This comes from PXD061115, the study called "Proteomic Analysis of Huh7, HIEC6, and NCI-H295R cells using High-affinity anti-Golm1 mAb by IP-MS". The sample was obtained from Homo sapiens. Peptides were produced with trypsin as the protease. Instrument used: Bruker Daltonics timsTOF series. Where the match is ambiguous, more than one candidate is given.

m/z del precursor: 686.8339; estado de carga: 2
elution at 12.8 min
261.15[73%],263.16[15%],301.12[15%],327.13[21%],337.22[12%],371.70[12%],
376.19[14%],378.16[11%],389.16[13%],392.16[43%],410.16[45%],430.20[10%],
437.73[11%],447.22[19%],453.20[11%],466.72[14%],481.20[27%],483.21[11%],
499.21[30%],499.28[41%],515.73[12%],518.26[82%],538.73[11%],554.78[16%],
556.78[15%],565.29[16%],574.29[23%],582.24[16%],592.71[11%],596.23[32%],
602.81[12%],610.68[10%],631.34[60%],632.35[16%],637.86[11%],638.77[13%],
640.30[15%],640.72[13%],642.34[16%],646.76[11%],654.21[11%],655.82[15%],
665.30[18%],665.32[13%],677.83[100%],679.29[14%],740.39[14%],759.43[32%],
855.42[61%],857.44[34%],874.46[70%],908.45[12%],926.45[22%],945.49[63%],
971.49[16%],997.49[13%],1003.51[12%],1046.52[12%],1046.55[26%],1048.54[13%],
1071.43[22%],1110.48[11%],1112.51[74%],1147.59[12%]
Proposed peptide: AN[Ammonia-loss]GTTADKIAADNK
How sure: moderate, 75%
Runners-up: none close
Neutral mass: 1371.653 Da
Fragment matches: 677.83: precursor-H2O++ | 518.26: y5 | 1112.51: b12 | 261.15: y2 | 874.46: y8 | 945.49: y9 | 855.42: b9 | 631.34: y6 | 410.16: b5-H2O | 857.44: y8-NH3 | 596.23: b7-H2O | 759.43: y7 | 499.21: b6 | 481.20: b6-H2O | 1046.55: y10 | 574.29: y11++ | 926.45: b10 | 327.13: b4 | 447.22: y4 | 565.29: y11-H2O++ | 376.19: y3 | 997.49: b11 | 389.16: int TTAD | 371.70: y7-NH3++ | 908.45: b10-H2O | 602.81: y12++ | 1147.59: y11 | 437.73: y8++ | 430.20: y4-NH3